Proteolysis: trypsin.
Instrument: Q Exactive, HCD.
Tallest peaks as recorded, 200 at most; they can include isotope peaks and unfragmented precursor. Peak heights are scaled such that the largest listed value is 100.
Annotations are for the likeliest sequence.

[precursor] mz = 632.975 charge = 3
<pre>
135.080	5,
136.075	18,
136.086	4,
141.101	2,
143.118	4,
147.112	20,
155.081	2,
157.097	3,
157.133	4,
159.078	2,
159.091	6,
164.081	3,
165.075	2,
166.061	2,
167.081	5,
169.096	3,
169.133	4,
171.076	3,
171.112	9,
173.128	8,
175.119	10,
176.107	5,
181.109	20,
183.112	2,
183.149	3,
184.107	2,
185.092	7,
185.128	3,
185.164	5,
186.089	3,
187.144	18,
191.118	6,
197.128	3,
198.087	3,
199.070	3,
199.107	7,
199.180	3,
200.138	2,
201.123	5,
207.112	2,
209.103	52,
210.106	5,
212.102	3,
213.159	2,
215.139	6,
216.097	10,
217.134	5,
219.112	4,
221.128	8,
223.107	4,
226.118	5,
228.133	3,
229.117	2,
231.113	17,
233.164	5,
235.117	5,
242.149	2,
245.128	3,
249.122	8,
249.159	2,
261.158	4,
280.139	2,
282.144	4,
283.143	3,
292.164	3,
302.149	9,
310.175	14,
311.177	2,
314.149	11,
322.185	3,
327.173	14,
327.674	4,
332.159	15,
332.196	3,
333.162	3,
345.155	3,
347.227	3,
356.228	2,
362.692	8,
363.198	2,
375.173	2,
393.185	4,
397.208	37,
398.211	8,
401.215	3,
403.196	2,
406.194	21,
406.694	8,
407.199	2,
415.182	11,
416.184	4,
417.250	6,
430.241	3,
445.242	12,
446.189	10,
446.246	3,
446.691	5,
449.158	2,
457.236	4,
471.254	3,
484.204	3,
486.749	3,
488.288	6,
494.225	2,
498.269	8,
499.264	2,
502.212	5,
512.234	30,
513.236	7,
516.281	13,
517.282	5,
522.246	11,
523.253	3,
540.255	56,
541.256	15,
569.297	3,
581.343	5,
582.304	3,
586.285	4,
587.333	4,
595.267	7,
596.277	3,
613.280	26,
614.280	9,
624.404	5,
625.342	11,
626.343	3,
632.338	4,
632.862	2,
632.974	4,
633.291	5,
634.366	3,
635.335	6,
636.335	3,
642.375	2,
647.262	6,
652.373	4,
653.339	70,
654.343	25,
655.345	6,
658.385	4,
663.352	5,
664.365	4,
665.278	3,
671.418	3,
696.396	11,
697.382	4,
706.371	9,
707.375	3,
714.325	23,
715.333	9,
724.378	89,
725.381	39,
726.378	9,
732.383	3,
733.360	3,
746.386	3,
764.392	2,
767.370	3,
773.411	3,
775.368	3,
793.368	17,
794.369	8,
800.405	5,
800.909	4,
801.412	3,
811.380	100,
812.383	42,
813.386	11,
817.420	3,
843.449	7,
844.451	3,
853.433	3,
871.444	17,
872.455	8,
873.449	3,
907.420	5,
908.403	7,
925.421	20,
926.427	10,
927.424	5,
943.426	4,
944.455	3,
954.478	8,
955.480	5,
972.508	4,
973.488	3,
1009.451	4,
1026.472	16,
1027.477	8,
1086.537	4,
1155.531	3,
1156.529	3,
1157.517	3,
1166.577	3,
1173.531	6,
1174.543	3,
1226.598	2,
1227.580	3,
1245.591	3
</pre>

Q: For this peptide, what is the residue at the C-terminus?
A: Residue: lysine (K).

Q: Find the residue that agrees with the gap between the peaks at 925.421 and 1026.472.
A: Peak-to-peak difference 101.051; matches threonine (T), residue mass 101.048.

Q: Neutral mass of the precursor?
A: Take the m/z, subtract 1.00728, multiply what remains by 3, and you get 1895.903 Da.

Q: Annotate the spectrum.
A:
147.112 → y1+
310.175 → y2+
397.208 → y3+
199.107 → y3++
512.234 → y4+
613.280 → y5+
714.325 → y6+
811.380 → y7+
406.194 → y7++
925.421 → y8+
1026.472 → y9+
1173.531 → y10+
209.103 → b2+
393.185 → b4+
540.255 → b5+
653.339 → b6+
327.173 → b6++
724.378 → b7+
362.692 → b7++
871.444 → b8+
486.749 → b9++
1086.537 → b10+
292.164 → y2-H2O+
494.225 → y4-H2O+
595.267 → y5-H2O+
793.368 → y7-H2O+
907.420 → y8-H2O+
908.403 → y8-NH3+
1009.451 → y9-NH3+
1155.531 → y10-H2O+
375.173 → b4-H2O+
522.246 → b5-H2O+
635.335 → b6-H2O+
706.371 → b7-H2O+
853.433 → b8-H2O+
954.478 → b9-H2O+
181.109 → a2+
625.342 → a6+
843.449 → a8+
632.974 → p+++
141.101 → internal AP-CO
157.097 → internal PS-CO
157.133 → internal LA-CO
167.081 → internal PS-H2O
169.096 → internal AP
184.107 → internal NP-CO
185.092 → internal PS
185.128 → internal LA
191.118 → internal AF-CO
198.087 → internal TN-H2O
212.102 → internal NP
216.097 → internal TN
219.112 → internal AF
221.128 → internal FT-CO
231.113 → internal FT-H2O
233.164 → internal FL-CO
249.122 → internal FT
261.158 → internal FL
314.149 → internal PSF-H2O
332.159 → internal PSF
332.196 → internal FLA
403.196 → internal APSF
415.182 → internal PTTN[Deamidated]
445.242 → internal PSFL
502.212 → internal PTTN[Deamidated]S
516.281 → internal PSFLA
663.352 → internal PSFLAF
665.278 → internal PTTN[Deamidated]SY
136.075 → imm Y
210.106 → b2+ 13C
311.177 → y2+ 13C
327.674 → b6++ 13C
333.162 → internal PSF 13C
398.211 → y3+ 13C
406.694 → y7++ 13C
407.199 → y7++ 13C2
416.184 → internal PTTN[Deamidated] 13C
446.246 → internal PSFL 13C
513.236 → y4+ 13C
517.282 → internal PSFLA 13C
523.253 → b5-H2O+ 13C
541.256 → b5+ 13C
614.280 → y5+ 13C
626.343 → a6+ 13C
636.335 → b6-H2O+ 13C
654.343 → b6+ 13C
655.345 → b6+ 13C2
707.375 → b7-H2O+ 13C
715.333 → y6+ 13C
725.381 → b7+ 13C
726.378 → b7+ 13C2
794.369 → y7-H2O+ 13C
812.383 → y7+ 13C
813.386 → y7+ 13C2
844.451 → a8+ 13C
872.455 → b8+ 13C
926.427 → y8+ 13C
927.424 → y8+ 13C2
955.480 → b9-H2O+ 13C
1027.477 → y9+ 13C
1156.529 → y10-H2O+ 13C
1174.543 → y10+ 13C

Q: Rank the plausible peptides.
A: HAPSFLAFTNPTTN[Deamidated]SYK [very high]

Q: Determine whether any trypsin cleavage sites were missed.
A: No site was missed.

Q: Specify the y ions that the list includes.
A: y1, y2, y3, y4, y5, y6, y7, y8, y9 and y10.

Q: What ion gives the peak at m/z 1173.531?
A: m/z 1173.531 = y10+; the last 10 residues (FTNPTTNSYK), charge 1+.

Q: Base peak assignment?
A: At m/z 811.380 the ion is y7+, which denotes the last 7 residues (PTTNSYK), charge 1+.